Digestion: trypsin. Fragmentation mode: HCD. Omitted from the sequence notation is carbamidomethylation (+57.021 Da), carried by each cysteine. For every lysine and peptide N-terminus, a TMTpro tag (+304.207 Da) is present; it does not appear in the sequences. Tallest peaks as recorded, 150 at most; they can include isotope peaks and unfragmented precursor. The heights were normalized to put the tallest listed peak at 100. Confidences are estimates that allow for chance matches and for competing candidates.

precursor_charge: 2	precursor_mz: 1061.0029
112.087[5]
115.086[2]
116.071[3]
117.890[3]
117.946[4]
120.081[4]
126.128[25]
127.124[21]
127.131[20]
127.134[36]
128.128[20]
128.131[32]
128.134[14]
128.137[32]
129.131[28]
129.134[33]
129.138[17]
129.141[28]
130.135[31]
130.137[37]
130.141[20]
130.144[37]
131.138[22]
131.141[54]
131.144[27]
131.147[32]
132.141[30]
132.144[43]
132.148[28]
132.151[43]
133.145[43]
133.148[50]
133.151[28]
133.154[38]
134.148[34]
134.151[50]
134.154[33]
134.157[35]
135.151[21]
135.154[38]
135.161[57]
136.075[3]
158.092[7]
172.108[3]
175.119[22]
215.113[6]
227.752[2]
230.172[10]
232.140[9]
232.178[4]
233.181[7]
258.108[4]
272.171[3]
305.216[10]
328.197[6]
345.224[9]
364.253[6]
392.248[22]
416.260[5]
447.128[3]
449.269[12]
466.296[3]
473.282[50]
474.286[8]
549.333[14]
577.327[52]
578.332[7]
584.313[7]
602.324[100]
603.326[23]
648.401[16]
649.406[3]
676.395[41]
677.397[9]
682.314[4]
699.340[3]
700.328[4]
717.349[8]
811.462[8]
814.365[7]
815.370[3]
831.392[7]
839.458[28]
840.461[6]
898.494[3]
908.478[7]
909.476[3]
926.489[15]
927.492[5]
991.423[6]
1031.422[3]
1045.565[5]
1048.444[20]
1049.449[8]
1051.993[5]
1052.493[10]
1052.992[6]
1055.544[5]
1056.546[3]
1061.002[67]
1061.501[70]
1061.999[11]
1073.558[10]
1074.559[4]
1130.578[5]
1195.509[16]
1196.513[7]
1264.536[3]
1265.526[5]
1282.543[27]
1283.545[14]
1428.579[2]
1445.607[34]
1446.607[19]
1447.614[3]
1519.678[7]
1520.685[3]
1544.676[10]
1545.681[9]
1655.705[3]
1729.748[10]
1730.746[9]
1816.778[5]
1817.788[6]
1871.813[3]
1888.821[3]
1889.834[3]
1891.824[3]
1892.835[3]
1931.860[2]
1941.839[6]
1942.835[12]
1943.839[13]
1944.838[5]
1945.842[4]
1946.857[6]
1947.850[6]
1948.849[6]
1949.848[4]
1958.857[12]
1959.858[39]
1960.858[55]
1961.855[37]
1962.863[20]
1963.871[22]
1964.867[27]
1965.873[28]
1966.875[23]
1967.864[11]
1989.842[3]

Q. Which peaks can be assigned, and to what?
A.
y1 +R 175.119
y2 +G 232.140
y3 +L 345.224
y4 +A 416.260
y5 +G 473.282
y6 +E 602.324
y7 +D 717.349
y8 +N 831.392
y9 +C 991.423
y10 +G 1048.444
y11 +F 1195.509
y12 +S 1282.543
y13 +Y 1445.607
y14 +V 1544.676
y16 +GQ 1729.748
b1 +S 392.248
b2 +G 449.269
b3 +Q 577.327
b4 +V 676.395
b5 +Y 839.458
b6 +S 926.489
b7 +F 1073.558
b8 +G 1130.578
b11 +CND 1519.678
y1-17 158.092
y2-17 215.113
y3-17 328.197
y6-18 584.313
y7-18 699.340
y7-17 700.328
y8-17 814.365
y10-17 1031.422
y12-18 1264.536
y12-17 1265.526
y13-17 1428.579
y15-17 1655.705
b6-18 908.478
b7-18 1055.544
a1 364.253
a3 549.333
a4 648.401
a5 811.462
a6 898.494
a7 1045.565
p-18^2 1051.993
p-17^2 1052.493
p^2 1061.002
internal EGA 258.108
internal GCND 447.128
imm(R-17) 112.087
imm(F) 120.081
imm(Y) 136.075
intact tag 305.216
tag reporter 126.128
tag reporter 127.124
tag reporter 127.131
tag reporter 127.134
tag reporter 128.128
tag reporter 128.131
tag reporter 128.134
tag reporter 128.137
tag reporter 129.131
tag reporter 129.134
tag reporter 129.138
tag reporter 129.141
tag reporter 130.135
tag reporter 130.137
tag reporter 130.141
tag reporter 130.144
tag reporter 131.138
tag reporter 131.141
tag reporter 131.144
tag reporter 131.147
tag reporter 132.141
tag reporter 132.144
tag reporter 132.148
tag reporter 132.151
tag reporter 133.145
tag reporter 133.148
tag reporter 133.151
tag reporter 133.154
tag reporter 134.148
tag reporter 134.151
tag reporter 134.154
tag reporter 134.157
tag reporter 135.151
tag reporter 135.154
tag reporter 135.161
y5 13C 474.286
b3 13C 578.332
y6 13C 603.326
a4 13C 649.406
b4 13C 677.397
y8-17 13C 815.370
b5 13C 840.461
b6-18 13C 909.476
b6 13C 927.492
y10 13C 1049.449
p-17^2 13C 1052.992
b7-18 13C 1056.546
p^2 13C 1061.501
p^2 13C2 1061.999
b7 13C 1074.559
y11 13C 1196.513
y12 13C 1283.545
y13 13C 1446.607
y13 13C2 1447.614
b11 13C 1520.685
y14 13C 1545.681
y16 13C 1730.746

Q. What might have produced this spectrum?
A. SGQVYSFGCNDEGALGR
Confidence in the match: near certain, 99%

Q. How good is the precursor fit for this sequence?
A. Theoretical m/z 1061.0032; mass error -0.2 ppm.

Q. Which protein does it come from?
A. Regulator of chromosome condensation (RCC1, P18754), residues 85 to 101.

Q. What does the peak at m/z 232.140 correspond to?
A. m/z 232.140: y2, the last 2 residues (GR), charge 1+.